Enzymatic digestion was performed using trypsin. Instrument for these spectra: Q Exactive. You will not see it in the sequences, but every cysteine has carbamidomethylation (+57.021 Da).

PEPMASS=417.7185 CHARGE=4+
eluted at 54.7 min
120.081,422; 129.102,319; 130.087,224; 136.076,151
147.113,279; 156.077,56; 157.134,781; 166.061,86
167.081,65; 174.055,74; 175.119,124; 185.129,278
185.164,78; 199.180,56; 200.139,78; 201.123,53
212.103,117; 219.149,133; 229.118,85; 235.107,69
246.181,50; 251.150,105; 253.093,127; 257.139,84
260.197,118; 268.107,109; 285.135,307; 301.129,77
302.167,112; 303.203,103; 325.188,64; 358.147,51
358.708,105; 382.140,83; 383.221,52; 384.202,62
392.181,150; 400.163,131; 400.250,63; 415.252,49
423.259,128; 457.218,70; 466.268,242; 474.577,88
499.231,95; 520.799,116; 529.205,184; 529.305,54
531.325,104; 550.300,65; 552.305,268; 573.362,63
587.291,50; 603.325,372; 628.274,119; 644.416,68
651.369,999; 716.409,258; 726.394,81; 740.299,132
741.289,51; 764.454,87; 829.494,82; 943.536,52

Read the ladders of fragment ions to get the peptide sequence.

The precursor at m/z 417.7185 with charge 4+ has a neutral mass of 1666.845 Da.

Reading the y ions from the C-terminus, with water plus a proton (19.018) as the start:
y1 147.113: +128.095 = K
y2 246.181: +99.068 = V
y3 303.203: +57.022 = G
y4 466.268: +163.065 = Y
y5 603.325: +137.057 = H
y6 716.409: +113.084 = L/I
y7 829.494: +113.085 = L/I
y8 943.536: +114.042 = N
From the end of the y ladder to the whole peptide (MH+): 724.32 = a gap, not read here

With a proton (1.007) as the starting point, the b ladder from the N-terminus reads:
b? 384.202: +383.195 = a gap, not read here
b? 499.231: +115.029 = D
b? 628.274: +129.043 = E

From b 628.274, y 943.536 and the neutral mass: 97.05 = P

These steps get as far as [383.195]DEPNLLHYGVK, leaving the gaps open. I and L are not distinguished.

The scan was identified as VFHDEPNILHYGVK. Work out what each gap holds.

383.195 = VFH (calculated 383.196)
The whole peptide comes to 1666.847 Da, against 1666.845 measured.

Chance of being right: 0.99
Interpreted peaks:
147.113 → y1
246.181 → y2
303.203 → y3
466.268 → y4
603.325 → y5
302.167 → y5(2+)
716.409 → y6
358.708 → y6(2+)
829.494 → y7
415.252 → y7(2+)
943.536 → y8
520.799 → y9(2+)
474.577 → y12(3+)
384.202 → b3
499.231 → b4
628.274 → b5
129.102 → y1-H2O
130.087 → y1-NH3
219.149 → a2
325.188 → int. PNI
400.163 → int. FHD
457.218 → int. HYGV
529.205 → int. FHDE
120.081 → immonium F
136.076 → immonium Y